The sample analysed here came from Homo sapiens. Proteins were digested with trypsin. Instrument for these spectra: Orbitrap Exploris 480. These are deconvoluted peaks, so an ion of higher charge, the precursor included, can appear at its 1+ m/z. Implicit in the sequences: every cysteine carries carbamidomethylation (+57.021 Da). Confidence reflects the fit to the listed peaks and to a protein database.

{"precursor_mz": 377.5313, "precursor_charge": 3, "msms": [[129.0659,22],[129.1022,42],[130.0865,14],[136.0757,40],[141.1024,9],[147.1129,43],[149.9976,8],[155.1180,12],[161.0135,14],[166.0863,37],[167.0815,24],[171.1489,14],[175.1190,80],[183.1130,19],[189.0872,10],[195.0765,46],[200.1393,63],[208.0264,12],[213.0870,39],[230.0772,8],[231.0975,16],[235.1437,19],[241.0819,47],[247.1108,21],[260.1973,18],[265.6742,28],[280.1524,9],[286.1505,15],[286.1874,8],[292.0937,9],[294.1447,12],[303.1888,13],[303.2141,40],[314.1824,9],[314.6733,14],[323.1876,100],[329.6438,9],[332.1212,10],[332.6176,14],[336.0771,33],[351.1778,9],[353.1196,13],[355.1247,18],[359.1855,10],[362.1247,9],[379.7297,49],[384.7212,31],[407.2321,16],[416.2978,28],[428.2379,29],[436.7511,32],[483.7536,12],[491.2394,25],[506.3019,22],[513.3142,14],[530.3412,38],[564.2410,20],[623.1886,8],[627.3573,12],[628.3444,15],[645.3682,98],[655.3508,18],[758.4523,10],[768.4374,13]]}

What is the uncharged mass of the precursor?
1129.572 Da, the result of (m/z minus 1.00728) times 3.

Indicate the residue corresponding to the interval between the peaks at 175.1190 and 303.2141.
With a residue mass of 128.0950, lysine (K) matches the gap of 128.0951.

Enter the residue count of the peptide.
It contains 9 residues.

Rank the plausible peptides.
EENIDNIKR (confidence 99%)

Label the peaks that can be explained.
y1 +R: 175.12
y2 +K: 303.21
y3 +I: 416.30
y4 +N: 530.34
y4 2+: 265.67
y5 +D: 645.37
y5 2+: 323.19
y6 +I: 758.45
y6 2+: 379.73
y7 2+ +N: 436.75
y2-NH3: 286.19
y3-NH3 2+: 200.14
y4-NH3: 513.31
y5-H2O: 627.36
y5-NH3: 628.34
y5-H2O 2+: 314.18
y5-NH3 2+: 314.67
y7-NH3 2+: 428.24
b2-H2O: 241.08
b3-H2O: 355.12
a2: 231.10
internal DN: 230.08

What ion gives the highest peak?
The identity of the m/z 323.1876 peak is y5 2+: the last 5 residues (DNIKR), charge 2+.

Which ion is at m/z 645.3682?
At m/z 645.3682 the ion is y5, which denotes the last 5 residues (DNIKR), charge 1+.